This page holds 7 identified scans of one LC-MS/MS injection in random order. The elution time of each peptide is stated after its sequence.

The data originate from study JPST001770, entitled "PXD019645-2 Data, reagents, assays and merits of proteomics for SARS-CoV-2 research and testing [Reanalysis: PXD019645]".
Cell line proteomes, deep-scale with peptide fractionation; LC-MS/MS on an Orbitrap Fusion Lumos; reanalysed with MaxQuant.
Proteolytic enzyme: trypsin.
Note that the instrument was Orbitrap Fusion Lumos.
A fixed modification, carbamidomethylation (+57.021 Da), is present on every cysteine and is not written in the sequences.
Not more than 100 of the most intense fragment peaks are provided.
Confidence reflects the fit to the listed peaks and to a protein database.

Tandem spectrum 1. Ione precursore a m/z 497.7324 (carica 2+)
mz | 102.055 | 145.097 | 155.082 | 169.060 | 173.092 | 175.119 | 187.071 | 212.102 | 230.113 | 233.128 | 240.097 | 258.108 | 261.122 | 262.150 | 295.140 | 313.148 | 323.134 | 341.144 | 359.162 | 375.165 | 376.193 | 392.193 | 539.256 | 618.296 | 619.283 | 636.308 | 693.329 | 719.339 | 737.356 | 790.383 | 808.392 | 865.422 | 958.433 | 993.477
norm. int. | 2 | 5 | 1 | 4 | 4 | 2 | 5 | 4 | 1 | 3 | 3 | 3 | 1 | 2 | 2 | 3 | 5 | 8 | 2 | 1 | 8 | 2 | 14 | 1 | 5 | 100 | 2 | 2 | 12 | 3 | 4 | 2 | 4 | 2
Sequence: EGATPYNSR
ID confidence: very strong
Fragment assignments:
175.119,y1 +R
262.150,y2 +S
376.193,y3 +N
539.256,y4 +Y
636.308,y5 +P
737.356,y6 +T
808.392,y7 +A
865.422,y8 +G
187.071,b2 +EG
258.108,b3 +A
618.296,y5-18
719.339,y6-18
790.383,y7-18
169.060,b2-18
240.097,b3-18
341.144,b4-18
102.055,a1
230.113,a3
145.097,internal-AT-28
155.082,internal-AT-18
173.092,internal-AT
233.128,internal-PY-28
261.122,internal-PY
375.165,internal-PYN
Recorded at 3.8 min

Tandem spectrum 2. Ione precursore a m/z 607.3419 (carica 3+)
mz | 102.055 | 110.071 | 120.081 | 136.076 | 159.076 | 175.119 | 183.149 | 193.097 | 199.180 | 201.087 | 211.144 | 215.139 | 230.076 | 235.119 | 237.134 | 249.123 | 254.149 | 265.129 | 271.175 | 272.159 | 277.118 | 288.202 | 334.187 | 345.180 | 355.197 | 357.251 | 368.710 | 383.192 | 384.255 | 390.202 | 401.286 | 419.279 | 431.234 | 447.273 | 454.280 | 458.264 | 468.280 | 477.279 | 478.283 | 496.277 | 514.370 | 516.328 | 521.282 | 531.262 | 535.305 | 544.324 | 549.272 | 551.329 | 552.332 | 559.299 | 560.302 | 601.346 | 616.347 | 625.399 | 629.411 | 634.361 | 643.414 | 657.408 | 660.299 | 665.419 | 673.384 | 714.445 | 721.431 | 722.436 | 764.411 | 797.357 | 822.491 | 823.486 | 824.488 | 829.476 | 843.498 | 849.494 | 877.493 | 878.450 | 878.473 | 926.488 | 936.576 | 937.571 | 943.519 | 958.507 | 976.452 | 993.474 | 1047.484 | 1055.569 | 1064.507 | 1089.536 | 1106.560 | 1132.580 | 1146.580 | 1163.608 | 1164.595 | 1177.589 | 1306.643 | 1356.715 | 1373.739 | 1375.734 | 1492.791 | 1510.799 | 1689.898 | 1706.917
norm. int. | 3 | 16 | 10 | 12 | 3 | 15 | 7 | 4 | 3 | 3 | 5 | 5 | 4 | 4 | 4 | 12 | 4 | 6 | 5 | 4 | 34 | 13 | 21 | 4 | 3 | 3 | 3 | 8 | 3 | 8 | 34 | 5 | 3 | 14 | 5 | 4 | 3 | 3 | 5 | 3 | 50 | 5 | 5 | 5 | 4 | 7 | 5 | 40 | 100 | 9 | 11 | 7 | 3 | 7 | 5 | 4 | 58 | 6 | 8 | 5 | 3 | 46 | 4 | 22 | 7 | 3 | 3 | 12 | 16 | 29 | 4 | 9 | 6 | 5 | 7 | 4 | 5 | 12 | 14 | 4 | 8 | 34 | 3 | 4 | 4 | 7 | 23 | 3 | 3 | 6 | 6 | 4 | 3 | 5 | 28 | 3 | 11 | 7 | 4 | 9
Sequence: IPVHPIGYNDAEILLR
ID confidence: very strong
Fragment assignments:
175.119,y1 +R
288.202,y2 +L
401.286,y3 +L
514.370,y4 +I
643.414,y5 +E
714.445,y6 +A
829.476,y7 +D
943.519,y8 +N
1163.608,y10 +GY
1373.739,y12 +PI
1510.799,y13 +H
1706.917,y15 +PV
211.144,b2 +IP
447.273,b4 +VH
544.324,b5 +P
657.408,b6 +I
877.493,b8 +GY
496.277,b9^2 +N
1106.560,b10 +D
1177.589,b11 +A
1306.643,b12 +E
271.175,y2-17
625.399,y5-18
926.488,y8-17
1146.580,y10-17
1356.715,y12-17
1492.791,y13-18
1689.898,y15-17
1089.536,b10-17
183.149,a2
419.279,a4
516.328,a5
629.411,a6
849.494,a8
201.087,internal-AE
230.076,internal-ND
235.119,internal-HP
237.134,internal-VH
334.187,internal-PVH
601.346,internal-PVHPIG
660.299,internal-PIGYND
102.055,immonium E
110.071,immonium H
136.076,immonium Y
Recorded at 12.5 min

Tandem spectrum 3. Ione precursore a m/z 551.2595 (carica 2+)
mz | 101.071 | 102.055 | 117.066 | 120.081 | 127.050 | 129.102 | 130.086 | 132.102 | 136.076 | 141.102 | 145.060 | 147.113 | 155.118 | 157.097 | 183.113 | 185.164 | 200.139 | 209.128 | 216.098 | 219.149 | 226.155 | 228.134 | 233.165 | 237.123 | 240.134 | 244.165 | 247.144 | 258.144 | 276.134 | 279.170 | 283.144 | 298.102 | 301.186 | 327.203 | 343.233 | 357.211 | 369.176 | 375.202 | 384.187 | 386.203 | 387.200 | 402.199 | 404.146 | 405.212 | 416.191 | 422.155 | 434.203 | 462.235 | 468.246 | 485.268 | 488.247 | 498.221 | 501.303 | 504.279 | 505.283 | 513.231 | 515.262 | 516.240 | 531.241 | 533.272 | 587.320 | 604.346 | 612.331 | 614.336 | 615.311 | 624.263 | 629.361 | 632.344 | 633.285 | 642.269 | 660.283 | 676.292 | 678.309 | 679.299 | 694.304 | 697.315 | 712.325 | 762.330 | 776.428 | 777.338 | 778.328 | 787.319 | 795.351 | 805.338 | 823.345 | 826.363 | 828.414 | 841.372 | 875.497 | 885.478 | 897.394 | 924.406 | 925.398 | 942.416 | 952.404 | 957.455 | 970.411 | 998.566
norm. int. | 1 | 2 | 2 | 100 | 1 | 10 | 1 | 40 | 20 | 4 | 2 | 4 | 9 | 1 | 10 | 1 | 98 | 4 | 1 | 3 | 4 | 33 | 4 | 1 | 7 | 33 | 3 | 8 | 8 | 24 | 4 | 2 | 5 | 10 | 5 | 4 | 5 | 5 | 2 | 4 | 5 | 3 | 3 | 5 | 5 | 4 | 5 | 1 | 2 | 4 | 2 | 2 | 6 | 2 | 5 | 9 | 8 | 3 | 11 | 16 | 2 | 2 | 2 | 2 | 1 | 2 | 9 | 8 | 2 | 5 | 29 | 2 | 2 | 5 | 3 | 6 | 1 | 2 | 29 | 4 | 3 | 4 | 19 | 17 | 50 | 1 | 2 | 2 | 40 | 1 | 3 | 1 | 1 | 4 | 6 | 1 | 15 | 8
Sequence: GSEKEEYFI
ID confidence: very strong
Fragment assignments:
132.102,y1 +I
279.170,y2 +F
828.414,y6
957.455,y7 +E
145.060,b2 +GS
402.199,b4 +EK
531.241,b5 +E
660.283,b6 +E
823.345,b7 +Y
970.411,b8 +F
127.050,b2-18
384.187,b4-18
513.231,b5-18
642.269,b6-18
805.338,b7-18
952.404,b8-18
117.066,a2
795.351,a7
942.416,a8
404.146,internal-EEY-18
422.155,internal-EEY
102.055,immonium E
120.081,immonium F
136.076,immonium Y
Recorded at 9.7 min

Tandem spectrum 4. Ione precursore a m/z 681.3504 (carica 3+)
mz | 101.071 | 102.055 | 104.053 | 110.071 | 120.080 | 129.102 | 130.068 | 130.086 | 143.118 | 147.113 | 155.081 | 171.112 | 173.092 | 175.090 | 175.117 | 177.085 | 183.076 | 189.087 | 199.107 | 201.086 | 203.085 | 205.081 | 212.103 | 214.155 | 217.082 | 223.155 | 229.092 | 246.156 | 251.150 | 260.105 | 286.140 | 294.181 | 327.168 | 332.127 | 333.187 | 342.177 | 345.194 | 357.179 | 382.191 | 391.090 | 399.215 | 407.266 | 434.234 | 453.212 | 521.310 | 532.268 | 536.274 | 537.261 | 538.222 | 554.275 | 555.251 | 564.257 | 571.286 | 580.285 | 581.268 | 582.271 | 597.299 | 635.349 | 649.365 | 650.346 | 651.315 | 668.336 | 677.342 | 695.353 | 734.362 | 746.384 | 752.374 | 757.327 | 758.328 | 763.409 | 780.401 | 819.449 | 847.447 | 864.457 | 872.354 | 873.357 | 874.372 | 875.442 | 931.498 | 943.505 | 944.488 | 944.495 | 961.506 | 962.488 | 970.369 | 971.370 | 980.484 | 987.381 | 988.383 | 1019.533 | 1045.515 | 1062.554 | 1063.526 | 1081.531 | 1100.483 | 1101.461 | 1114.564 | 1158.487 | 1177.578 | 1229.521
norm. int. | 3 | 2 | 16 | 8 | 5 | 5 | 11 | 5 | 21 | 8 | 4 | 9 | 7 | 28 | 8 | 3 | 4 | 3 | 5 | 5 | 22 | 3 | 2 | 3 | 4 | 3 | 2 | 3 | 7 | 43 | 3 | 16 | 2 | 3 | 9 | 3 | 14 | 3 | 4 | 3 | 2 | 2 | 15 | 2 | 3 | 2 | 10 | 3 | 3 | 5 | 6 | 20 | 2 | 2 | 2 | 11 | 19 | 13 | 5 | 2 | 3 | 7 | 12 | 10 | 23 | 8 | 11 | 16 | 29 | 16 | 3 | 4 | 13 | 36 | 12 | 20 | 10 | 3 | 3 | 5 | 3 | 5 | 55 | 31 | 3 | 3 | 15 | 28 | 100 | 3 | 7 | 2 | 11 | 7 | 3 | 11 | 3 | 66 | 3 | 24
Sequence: EAMLHLGIDTPTQNNIFK
ID confidence: very strong
Fragment assignments:
147.113,y1 +K
294.181,y2 +F
407.266,y3 +I
521.310,y4 +N
635.349,y5 +N
763.409,y6 +Q
864.457,y7 +T
961.506,y8 +P
1062.554,y9 +T
1177.578,y10 +D
201.086,b2 +EA
332.127,b3 +M
582.271,b5 +LH
695.353,b6 +L
752.374,b7 +G
980.484,b9 +ID
1081.531,b10 +T
129.102,y1-18
130.086,y1-17
746.384,y6-17
943.505,y8-18
944.488,y8-17
580.285,y10-18^2
183.076,b2-18
564.257,b5-18
677.342,b6-18
734.362,b7-18
847.447,b8-18
1063.526,b10-18
532.268,b10-18^2
102.055,a1
173.092,a2
554.275,a5
286.140,internal-GID
327.168,internal-PTQ
342.177,internal-NNI
382.191,internal-MLH
555.251,internal-PTQNN
668.336,internal-PTQNNI
101.071,immonium Q
104.053,immonium M
110.071,immonium H
120.080,immonium F
Recorded at 13.0 min

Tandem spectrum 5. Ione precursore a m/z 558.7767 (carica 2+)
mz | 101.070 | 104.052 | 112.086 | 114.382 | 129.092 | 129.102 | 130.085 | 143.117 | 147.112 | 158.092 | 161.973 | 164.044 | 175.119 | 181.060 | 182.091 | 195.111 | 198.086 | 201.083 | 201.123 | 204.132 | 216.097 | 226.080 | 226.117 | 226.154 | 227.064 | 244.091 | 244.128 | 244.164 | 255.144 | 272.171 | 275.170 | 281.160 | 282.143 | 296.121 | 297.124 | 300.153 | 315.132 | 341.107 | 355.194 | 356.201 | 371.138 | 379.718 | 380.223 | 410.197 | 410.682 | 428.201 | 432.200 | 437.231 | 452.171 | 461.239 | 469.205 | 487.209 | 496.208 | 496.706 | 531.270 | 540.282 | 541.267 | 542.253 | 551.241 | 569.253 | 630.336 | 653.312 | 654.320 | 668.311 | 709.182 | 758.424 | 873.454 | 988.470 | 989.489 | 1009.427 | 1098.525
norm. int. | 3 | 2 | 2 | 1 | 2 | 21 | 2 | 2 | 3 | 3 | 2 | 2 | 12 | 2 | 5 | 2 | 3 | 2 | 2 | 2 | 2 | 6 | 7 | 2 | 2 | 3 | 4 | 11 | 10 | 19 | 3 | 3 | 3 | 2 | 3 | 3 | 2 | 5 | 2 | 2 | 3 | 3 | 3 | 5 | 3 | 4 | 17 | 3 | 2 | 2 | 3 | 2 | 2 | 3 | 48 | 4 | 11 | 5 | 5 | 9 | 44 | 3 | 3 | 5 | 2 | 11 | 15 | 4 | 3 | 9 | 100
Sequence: QDDKVVCPR
ID confidence: very strong
Fragment assignments:
175.119,y1 +R
272.171,y2 +P
432.200,y3 +C
531.270,y4 +V
630.336,y5 +V
758.424,y6 +K
379.718,y6^2
873.454,y7 +D
437.231,y7^2
988.470,y8 +D
244.091,b2 +QD
487.209,b4 +DK
158.092,y1-17
255.144,y2-17
226.080,b2-18
227.064,b2-17
341.107,b3-18
469.205,b4-18
569.253,b5-17
668.311,b6-17
101.070,a1
216.097,a2
244.128,internal-DK
112.086,immonium R-17
Recorded at 3.8 min

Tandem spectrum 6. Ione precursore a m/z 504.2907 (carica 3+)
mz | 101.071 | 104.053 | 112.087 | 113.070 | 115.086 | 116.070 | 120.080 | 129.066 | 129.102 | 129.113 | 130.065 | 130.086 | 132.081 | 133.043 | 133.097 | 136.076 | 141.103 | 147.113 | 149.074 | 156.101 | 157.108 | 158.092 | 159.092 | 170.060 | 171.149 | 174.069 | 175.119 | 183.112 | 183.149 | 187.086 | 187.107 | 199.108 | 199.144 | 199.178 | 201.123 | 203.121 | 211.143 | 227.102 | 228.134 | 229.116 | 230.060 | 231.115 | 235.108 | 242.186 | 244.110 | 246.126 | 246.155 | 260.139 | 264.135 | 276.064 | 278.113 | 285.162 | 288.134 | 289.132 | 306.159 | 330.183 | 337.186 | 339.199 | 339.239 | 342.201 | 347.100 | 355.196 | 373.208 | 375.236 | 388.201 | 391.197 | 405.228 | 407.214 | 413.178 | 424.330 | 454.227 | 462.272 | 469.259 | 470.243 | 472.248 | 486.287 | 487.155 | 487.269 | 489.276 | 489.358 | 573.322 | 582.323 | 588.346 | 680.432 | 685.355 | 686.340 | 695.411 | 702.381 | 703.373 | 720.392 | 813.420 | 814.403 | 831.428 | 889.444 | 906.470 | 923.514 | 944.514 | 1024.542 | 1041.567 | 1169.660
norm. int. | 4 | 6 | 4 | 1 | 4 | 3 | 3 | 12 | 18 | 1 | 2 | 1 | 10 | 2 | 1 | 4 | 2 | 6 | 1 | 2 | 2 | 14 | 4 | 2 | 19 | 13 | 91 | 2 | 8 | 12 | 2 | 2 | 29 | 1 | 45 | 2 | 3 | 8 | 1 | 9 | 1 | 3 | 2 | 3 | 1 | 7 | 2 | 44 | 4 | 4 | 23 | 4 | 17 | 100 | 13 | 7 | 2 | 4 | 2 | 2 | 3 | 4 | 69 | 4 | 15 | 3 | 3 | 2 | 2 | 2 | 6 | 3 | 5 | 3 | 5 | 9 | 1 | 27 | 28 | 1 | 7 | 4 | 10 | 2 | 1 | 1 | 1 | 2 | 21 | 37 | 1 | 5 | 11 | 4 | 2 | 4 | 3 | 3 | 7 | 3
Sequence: DLLKPIQDVNSLR
ID confidence: very strong
Fragment assignments:
175.119,y1 +R
375.236,y3 +SL
489.276,y4 +N
588.346,y5 +V
703.373,y6 +D
831.428,y7 +Q
944.514,y8 +I
1041.567,y9 +P
1169.660,y10 +K
229.116,b2 +DL
342.201,b3 +L
680.432,b6 +KPI
923.514,b8 +QD
157.108,y1-18
158.092,y1-17
472.248,y4-17
685.355,y6-18
686.340,y6-17
813.420,y7-18
814.403,y7-17
407.214,y7-18^2
1024.542,y9-17
201.123,a2
339.199,internal-PIQ
339.239,internal-LKP
454.227,internal-PIQD
101.071,immonium Q
112.087,immonium R-17
129.113,immonium R
Recorded at 11.7 min

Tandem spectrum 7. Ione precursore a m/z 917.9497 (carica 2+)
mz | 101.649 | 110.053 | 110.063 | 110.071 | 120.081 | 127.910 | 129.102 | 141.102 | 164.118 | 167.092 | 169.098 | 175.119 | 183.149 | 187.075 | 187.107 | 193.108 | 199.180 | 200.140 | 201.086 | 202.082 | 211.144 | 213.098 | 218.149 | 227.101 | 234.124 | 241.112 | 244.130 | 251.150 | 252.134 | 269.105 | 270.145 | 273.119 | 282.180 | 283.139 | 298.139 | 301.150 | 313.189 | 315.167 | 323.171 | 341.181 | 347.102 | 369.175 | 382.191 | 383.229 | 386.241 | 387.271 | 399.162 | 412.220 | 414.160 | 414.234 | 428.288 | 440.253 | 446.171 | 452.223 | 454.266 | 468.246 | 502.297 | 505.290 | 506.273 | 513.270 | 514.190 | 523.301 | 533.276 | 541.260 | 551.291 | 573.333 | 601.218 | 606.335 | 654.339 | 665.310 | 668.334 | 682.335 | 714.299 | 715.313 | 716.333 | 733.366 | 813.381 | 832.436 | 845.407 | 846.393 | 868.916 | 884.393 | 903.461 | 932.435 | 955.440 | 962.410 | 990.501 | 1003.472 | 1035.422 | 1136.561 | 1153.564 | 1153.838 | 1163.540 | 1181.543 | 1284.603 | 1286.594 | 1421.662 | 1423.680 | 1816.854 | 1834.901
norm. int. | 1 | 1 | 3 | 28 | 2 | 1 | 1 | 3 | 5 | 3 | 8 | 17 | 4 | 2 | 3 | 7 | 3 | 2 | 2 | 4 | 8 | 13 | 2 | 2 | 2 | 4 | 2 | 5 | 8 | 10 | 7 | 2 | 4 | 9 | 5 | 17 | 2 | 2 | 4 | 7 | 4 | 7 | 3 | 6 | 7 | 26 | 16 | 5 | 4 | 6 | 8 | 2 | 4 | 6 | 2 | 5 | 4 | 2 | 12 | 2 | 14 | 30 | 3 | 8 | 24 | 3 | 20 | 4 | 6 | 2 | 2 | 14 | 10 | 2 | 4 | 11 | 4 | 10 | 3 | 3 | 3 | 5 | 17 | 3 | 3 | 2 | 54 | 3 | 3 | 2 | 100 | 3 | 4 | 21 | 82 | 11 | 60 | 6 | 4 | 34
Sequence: VSNLHMYSAVCADVIR
ID confidence: very strong
Fragment assignments:
175.119,y1 +R
387.271,y3 +VI
502.297,y4 +D
573.333,y5 +A
733.366,y6 +C
832.436,y7 +V
903.461,y8 +A
990.501,y9 +S
1153.564,y10 +Y
1284.603,y11 +M
1421.662,y12 +H
187.107,b2 +VS
301.150,b3 +N
414.234,b4 +L
551.291,b5 +H
682.335,b6 +M
932.435,b8 +YS
1003.472,b9 +A
716.333,y6-17
169.098,b2-18
283.139,b3-18
533.276,b5-18
665.310,b6-17
386.241,a4
523.301,a5
654.339,a6
1834.901,p
202.082,internal-SN
241.112,internal-HM-28
251.150,internal-LH
269.105,internal-HM
315.167,internal-SNL
347.102,internal-CAD
382.191,internal-LHM
446.171,internal-VCAD
452.223,internal-SNLH
110.071,immonium H
Recorded at 10.3 min